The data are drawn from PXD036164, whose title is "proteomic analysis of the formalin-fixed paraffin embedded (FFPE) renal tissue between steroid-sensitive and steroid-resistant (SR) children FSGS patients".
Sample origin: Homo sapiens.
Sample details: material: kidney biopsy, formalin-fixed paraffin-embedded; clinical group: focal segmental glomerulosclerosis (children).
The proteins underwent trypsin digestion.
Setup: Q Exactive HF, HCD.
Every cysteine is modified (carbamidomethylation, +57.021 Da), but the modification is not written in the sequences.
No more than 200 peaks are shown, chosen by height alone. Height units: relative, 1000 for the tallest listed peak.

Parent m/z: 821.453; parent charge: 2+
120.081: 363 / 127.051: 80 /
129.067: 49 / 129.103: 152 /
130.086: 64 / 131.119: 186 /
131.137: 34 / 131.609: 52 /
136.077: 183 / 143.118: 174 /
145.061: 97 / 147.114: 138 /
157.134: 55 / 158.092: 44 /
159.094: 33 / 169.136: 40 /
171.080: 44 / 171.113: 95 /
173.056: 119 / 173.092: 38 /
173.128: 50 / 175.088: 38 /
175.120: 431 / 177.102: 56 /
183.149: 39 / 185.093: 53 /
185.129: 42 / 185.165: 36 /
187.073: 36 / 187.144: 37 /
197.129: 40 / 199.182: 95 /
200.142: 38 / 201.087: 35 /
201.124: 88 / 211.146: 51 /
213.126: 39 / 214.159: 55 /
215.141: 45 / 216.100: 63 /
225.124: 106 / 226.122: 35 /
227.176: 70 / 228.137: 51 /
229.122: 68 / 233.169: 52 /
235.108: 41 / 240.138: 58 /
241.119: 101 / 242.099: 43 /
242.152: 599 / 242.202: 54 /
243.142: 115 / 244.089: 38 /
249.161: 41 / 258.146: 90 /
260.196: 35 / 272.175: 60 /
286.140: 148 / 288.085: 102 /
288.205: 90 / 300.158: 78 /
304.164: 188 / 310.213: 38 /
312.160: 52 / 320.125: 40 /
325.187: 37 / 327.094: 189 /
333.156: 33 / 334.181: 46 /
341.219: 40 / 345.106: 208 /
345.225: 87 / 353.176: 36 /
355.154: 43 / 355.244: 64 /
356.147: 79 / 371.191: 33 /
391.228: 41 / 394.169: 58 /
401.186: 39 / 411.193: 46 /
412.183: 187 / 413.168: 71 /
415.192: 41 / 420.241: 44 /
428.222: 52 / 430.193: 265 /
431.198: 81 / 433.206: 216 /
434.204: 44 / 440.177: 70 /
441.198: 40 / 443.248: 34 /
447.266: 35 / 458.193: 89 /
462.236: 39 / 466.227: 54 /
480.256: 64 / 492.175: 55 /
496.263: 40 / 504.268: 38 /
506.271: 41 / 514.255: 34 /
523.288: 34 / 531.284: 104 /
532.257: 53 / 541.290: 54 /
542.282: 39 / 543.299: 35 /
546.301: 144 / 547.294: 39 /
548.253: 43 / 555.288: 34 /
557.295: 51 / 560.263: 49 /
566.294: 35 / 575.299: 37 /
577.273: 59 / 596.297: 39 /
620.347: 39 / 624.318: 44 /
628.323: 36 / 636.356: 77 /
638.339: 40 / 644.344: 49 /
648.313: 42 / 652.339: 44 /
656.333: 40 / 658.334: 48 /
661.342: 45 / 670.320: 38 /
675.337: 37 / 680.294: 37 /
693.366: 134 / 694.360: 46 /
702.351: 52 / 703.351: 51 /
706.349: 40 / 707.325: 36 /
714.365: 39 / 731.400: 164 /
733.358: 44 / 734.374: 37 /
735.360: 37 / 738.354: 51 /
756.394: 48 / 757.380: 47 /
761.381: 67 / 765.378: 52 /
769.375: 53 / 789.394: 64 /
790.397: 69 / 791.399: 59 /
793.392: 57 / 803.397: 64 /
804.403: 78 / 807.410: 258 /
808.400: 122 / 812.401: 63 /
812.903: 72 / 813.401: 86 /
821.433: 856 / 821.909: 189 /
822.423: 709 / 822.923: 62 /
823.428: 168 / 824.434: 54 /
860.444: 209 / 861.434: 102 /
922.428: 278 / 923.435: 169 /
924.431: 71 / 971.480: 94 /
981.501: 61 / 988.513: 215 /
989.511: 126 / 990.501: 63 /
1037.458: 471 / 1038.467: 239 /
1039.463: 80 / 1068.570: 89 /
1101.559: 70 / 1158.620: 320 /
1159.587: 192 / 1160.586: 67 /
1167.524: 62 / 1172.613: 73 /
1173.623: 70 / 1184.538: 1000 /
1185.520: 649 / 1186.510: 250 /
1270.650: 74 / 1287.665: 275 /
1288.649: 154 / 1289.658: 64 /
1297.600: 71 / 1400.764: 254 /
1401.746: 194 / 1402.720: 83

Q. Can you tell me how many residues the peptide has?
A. Its length is 15 residues.

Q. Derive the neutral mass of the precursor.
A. Taking the proton mass 1.00728 off the m/z and then multiplying by 2 gives 1640.891 Da.

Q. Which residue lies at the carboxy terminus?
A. Residue: arginine (R).

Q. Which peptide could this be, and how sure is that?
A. LQIQ(+0.98)GLQESLGEGIR (confidence 98%)

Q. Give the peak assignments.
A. 175.120 y_1, 288.205 y_2, 345.225 y_3, 531.284 y_5, 731.400 y_7, 860.444 y_8, 988.513 y_9, 1158.620 y_11, 1287.665 y_12, 644.344 y_12(2+), 1400.764 y_13, 242.152 b_2, 541.290 b_5, 158.092 y_1-NH3, 971.480 y_9-NH3, 1270.650 y_12-NH3, 756.394 y_14-NH3(2+), 225.124 b_2-NH3, 523.288 b_5-H2O, 981.501 b_9-NH3, 214.159 a_2, 240.138 int(SLG-H2O), 258.146 int(SLG), 300.158 int(IQ(+0.98)G), 989.511 y_9 iso1

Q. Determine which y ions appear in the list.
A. y1, y2, y3, y5, y7, y8, y9, y11, y12 and y13.

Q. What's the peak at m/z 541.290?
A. The peak at m/z 541.290 is assigned to b_5, which represents the first 5 residues (LQIQG), charge 1+.

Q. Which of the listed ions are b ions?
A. b2 and b5.

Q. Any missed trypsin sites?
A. No.